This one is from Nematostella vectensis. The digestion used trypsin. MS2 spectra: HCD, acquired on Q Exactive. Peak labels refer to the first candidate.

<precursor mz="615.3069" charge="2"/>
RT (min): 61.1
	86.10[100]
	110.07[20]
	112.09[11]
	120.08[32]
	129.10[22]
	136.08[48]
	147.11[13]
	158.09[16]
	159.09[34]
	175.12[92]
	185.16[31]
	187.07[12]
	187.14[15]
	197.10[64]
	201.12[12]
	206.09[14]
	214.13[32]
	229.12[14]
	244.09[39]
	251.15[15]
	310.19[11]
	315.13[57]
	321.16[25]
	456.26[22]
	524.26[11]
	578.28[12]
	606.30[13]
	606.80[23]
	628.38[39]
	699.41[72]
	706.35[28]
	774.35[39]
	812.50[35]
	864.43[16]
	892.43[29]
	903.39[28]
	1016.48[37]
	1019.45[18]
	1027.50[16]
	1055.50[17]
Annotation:
175.12	y1 +R
524.26	y3 +WY
774.35	y5 +SY
903.39	y6 +E
1016.48	y7 +I
214.13	b2 +GR
456.26	b4 +IE
706.35	b6 +SY
892.43	b7 +W
1055.50	b8 +Y
158.09	y1-NH3
321.16	y2-NH3
578.28	y8-NH3^2+
197.10	b2-NH3
310.19	b3-NH3
864.43	a7
1027.50	a8
606.30	precursor-H2O^2+
606.80	precursor-NH3^2+
86.10	immonium L/I
112.09	immonium R-NH3
136.08	immonium Y
159.09	immonium W
Top hit: GRIESYWYR
Assignment confidence: confident
Also possible: nothing close
Modifications: none
Theoretical neutral mass: 1228.5989 Da
Explained intensity: 61%
Bonds covered: 6 of 8
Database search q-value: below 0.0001
Protein match: heme oxygenase (biliverdin-producing) (NEMVEDRAFT_v1g25425, A7SFB7)
Location: 28-36
Protein's organism: Nematostella vectensis
Neutral mass: 1228.599 Da
Stretches of unproven order: G1-R2, S5-Y6